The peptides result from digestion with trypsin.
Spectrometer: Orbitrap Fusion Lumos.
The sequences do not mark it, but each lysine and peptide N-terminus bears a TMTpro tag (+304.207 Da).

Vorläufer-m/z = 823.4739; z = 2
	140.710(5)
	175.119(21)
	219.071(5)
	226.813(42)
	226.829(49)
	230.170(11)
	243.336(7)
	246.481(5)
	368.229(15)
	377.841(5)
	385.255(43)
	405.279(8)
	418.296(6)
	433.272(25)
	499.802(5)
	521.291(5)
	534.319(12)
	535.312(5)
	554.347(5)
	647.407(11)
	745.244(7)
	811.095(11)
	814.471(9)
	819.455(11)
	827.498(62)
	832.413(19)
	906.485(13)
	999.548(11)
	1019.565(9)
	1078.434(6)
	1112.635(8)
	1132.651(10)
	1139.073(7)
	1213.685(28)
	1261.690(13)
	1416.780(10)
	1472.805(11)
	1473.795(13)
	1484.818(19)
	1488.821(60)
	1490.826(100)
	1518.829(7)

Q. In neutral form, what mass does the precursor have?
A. 1644.933 Da [(m/z − 1.00728) × 2].

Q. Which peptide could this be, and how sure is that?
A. QTIGDSIIEPLR (prob. 99%)

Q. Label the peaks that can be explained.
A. 175.119 = y1; 368.229 = y3-NH3; 385.255 = y3; 405.279 = a1; 433.272 = b1; 534.319 = b2; 647.407 = b3; 814.471 = prec-H2O++; 819.455 = b5; 827.498 = y7; 906.485 = b6; 999.548 = y9; 1019.565 = b7; 1112.635 = y10; 1132.651 = b8; 1213.685 = y11; 1261.690 = b9

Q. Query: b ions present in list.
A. b1, b2, b3, b5, b6, b7, b8 and b9.

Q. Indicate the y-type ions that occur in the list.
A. y1, y3, y7, y9, y10 and y11.

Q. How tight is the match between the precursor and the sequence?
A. The computed m/z is 823.4758; the error is therefore -2.4 ppm.